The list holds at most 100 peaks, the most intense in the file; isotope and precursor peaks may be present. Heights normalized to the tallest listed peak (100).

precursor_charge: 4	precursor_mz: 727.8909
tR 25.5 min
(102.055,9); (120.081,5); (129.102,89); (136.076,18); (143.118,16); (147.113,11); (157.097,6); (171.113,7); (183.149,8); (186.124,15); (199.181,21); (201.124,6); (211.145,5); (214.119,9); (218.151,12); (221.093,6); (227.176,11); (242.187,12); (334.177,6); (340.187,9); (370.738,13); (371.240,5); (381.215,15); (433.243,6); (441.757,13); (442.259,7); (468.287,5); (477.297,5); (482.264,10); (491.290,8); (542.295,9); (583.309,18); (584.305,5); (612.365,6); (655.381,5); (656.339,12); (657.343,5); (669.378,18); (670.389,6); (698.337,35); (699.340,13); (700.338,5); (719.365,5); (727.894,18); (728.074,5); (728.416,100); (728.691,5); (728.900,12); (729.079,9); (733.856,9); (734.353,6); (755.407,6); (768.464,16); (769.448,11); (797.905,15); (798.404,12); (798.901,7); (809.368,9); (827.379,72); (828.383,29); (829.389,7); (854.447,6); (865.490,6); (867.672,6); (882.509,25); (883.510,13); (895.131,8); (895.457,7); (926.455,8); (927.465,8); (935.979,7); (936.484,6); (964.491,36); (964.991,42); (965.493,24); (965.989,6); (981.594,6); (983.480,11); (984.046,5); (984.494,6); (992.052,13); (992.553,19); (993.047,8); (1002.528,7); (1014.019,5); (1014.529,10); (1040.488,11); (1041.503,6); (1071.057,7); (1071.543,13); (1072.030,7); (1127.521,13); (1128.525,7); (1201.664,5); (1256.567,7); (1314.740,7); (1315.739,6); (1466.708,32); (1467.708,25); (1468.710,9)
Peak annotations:
| m/z | ion |
|---|---|
| 102.06 | E immonium |
| 129.10 | y1-H2O |
| 136.08 | Y immonium |
| 147.11 | y1 |
| 157.10 | internal GV |
| 183.15 | internal PI-CO |
| 186.12 | internal VN-CO |
| 199.18 | a2 |
| 201.12 | y2-NH3 |
| 211.15 | internal PI |
| 214.12 | internal VN |
| 218.15 | y2 |
| 221.09 | internal GY |
| 227.18 | b2 |
| 242.19 | internal LK |
| 334.18 | internal GYI |
| 340.19 | internal PIE |
| 381.22 | y3 |
| 433.24 | b8-NH3^2+ |
| 441.76 | b8^2+ |
| 442.26 | b8^2+ M+1 |
| 482.26 | y4 |
| 491.29 | b9^2+ |
| 583.31 | y5 |
| 612.37 | b5 |
| 698.34 | y6 |
| 699.34 | y6 M+1 |
| 700.34 | y6 M+2 |
| 727.89 | precursor^4+ |
| 733.86 | y14^2+ |
| 734.35 | y14^2+ M+1 |
| 768.46 | b7 |
| 797.91 | y15^2+ |
| 798.40 | y15^2+ M+1 |
| 798.90 | y15^2+ M+2 |
| 809.37 | y7-H2O |
| 827.38 | y7 |
| 828.38 | y7 M+1 |
| 829.39 | y7 M+2 |
| 854.45 | y16^2+ |
| 865.49 | b8-NH3 |
| 882.51 | b8 |
| 883.51 | b8 M+1 |
| 926.46 | y8 |
| 927.47 | y8 M+1 |
| 935.98 | y17^2+ |
| 936.48 | y17^2+ M+1 |
| 964.49 | y18^2+ |
| 964.99 | y18^2+ M+1 |
| 965.49 | y18^2+ M+2 |
| 965.99 | y18^2+ M+3 |
| 983.48 | y9 |
| 992.05 | b19^2+ |
| 992.55 | b19^2+ M+1 |
| 993.05 | b19^2+ M+2 |
| 1014.02 | y19^2+ |
| 1014.53 | y19^2+ M+1 |
| 1040.49 | y10 |
| 1071.06 | y20^2+ |
| 1127.52 | y11 |
| 1128.53 | y11 M+1 |
| 1201.66 | b11 |
| 1256.57 | y12 |
| 1314.74 | b12 |
| 1315.74 | b12 M+1 |
| 1466.71 | y14 |
| 1467.71 | y14 M+1 |
| 1468.71 | y14 M+2 |
Top hit: ILKEQGVNVGYIKPIESGGVEDTTYAK, 99%
Mods: none; Chemical formula: C130H210N32O43; Mass error: +4.0 ppm; Explained intensity: 74%; Bond coverage: 21 of 26; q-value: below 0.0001; Taxon: Methanococcus maripaludis; Measured neutral mass: 2907.534 Da; Order not shown by the fragments: K3-Q5, G6-V7, P14-I15

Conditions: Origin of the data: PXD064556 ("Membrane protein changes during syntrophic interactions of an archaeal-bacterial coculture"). Organisms in this study: Nitratidesulfovibrio vulgaris str. Hildenborough and Methanococcus maripaludis S2. Recorded for this sample: treatment: monoculture; material: whole cells; medium: CCMA medium, anaerobic, 37 °C; time: stationary phase. The proteins underwent trypsin digestion. Spectra were recorded on Orbitrap Exploris 480 using HCD fragmentation.